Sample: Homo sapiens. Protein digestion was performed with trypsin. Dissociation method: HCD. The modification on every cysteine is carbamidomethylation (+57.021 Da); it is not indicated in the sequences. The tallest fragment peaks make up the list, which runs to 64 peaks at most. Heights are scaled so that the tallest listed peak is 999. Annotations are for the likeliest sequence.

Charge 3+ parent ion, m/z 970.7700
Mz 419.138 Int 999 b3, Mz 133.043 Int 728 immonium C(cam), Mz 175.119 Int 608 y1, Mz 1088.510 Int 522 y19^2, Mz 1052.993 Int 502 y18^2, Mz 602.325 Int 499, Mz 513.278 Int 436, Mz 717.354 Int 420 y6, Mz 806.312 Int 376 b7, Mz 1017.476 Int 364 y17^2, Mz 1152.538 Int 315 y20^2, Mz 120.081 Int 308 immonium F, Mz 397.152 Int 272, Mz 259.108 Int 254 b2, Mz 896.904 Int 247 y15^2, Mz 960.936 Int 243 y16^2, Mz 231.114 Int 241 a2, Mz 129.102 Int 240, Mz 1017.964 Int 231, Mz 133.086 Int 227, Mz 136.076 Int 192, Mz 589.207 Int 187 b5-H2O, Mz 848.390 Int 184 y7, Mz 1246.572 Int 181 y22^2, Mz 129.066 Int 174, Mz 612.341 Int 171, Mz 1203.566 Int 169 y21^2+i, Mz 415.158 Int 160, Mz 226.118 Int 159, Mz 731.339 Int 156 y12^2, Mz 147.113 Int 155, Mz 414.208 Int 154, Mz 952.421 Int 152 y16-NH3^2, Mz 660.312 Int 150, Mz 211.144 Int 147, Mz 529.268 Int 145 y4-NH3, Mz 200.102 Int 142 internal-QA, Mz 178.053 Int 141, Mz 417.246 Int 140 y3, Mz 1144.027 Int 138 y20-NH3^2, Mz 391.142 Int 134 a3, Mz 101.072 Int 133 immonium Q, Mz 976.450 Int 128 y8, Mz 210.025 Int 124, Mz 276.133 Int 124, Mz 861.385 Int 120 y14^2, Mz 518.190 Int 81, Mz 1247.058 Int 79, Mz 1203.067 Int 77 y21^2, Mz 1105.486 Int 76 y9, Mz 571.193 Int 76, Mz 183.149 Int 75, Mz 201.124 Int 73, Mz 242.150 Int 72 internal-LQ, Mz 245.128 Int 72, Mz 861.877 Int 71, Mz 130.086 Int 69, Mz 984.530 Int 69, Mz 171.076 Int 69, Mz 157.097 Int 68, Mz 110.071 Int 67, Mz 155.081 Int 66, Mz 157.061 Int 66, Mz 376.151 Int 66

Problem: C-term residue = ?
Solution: R (arginine).

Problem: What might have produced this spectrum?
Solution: [Gln->pyro-Glu]-QFCSTQAALQAMEREAEQMGNELER (99%)

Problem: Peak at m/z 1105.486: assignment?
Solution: Assignment for m/z 1105.486: y9, i.e. the last 9 residues (EQMGNELER), charge 1+.